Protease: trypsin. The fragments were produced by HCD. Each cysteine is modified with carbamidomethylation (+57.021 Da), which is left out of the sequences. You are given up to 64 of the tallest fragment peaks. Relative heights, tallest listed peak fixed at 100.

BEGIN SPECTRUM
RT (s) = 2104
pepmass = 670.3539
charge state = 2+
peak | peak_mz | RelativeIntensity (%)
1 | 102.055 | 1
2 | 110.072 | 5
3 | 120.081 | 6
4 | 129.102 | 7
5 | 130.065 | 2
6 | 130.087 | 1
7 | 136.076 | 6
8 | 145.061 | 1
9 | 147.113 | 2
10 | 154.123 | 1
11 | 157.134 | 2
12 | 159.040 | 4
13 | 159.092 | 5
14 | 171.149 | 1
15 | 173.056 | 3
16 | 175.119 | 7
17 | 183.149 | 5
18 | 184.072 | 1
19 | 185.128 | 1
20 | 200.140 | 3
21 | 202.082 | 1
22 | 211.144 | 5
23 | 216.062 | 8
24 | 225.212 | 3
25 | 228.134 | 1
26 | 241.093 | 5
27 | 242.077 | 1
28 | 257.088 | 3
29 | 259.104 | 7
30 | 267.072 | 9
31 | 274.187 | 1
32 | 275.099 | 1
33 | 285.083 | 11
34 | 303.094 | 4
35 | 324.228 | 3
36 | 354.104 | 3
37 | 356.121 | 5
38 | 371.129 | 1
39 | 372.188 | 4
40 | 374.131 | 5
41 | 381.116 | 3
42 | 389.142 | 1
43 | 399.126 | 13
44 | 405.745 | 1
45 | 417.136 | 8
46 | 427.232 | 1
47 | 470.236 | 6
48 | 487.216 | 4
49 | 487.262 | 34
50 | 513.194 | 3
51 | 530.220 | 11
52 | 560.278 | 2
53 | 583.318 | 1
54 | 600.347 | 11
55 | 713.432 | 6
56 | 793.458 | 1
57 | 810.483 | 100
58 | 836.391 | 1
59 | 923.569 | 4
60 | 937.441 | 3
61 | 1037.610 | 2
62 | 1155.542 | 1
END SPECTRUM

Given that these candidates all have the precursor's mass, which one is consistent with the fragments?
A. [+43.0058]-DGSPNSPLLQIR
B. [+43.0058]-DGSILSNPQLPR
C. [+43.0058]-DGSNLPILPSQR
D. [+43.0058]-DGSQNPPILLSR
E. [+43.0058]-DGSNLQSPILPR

C ([+43.0058]-DGSNLPILPSQR).

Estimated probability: 85%
Interpreted peaks:
| m/z | ion |
|---|---|
| 145.061 | int. GS |
| 159.040 | b1 |
| 175.119 | y1 |
| 183.149 | int. LP-CO |
| 184.072 | int. SN-H2O |
| 200.140 | int. NL-CO |
| 202.082 | int. SN |
| 211.144 | int. LP |
| 216.062 | b2 |
| 228.134 | int. NL |
| 241.093 | int. GSN-H2O |
| 259.104 | int. GSN |
| 275.099 | a3 |
| 285.083 | b3-H2O |
| 303.094 | b3 |
| 324.228 | int. LPI |
| 372.188 | int. GSNL |
| 389.142 | a4 |
| 399.126 | b4-H2O |
| 405.745 | y7++ |
| 417.136 | b4 |
| 470.236 | y4-NH3 |
| 487.262 | y4 |
| 513.194 | b5-NH3 |
| 530.220 | b5 |
| 583.318 | y5-NH3 |
| 600.347 | y5 |
| 713.432 | y6 |
| 793.458 | y7-NH3 |
| 810.483 | y7 |
| 923.569 | y8 |
| 1037.610 | y9 |